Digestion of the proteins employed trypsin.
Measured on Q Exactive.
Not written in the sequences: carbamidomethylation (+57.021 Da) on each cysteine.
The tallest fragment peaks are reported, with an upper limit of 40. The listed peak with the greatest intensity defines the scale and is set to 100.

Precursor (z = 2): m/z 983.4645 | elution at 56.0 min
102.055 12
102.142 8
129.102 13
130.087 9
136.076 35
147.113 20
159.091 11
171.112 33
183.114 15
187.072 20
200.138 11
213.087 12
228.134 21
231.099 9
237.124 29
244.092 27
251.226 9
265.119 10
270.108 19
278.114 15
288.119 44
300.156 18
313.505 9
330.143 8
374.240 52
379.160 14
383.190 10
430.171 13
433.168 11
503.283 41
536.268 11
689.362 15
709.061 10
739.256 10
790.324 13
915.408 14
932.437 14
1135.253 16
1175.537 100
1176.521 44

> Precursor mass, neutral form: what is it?
Neutral mass: 1964.914 Da; formula: (m/z − 1.00728) × 2.

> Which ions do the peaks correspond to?
y1 147.113, y3 374.240, y4 503.283, y5 689.362, y10 1175.537, b2 171.112, b3 300.156, y1-H2O 129.102, y1-NH3 130.087, b4-H2O 383.190, GE internal 187.072, NI-CO internal 200.138, ET-H2O internal 213.087, NI internal 228.134, ET internal 231.099, TY-CO internal 237.124, EN internal 244.092, TY internal 265.119, GET-H2O internal 270.108, YN internal 278.114, GET internal 288.119, TYN internal 379.160, NEW internal 430.171, immonium E 102.055, immonium Y 136.076, immonium W 159.091

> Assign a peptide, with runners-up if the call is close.
LGETYNIGGENEWENIK (0.99)

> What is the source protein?
dTDP-glucose 4,6-dehydratase (rfbB, A0AAE6IU74, Treponema phagedenis), residues 253 to 269 (shared; other genes: 1).

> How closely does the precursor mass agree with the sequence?
The theoretical value, m/z 983.4631, yields a relative error of +1.5 ppm.

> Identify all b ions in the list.
b2 and b3.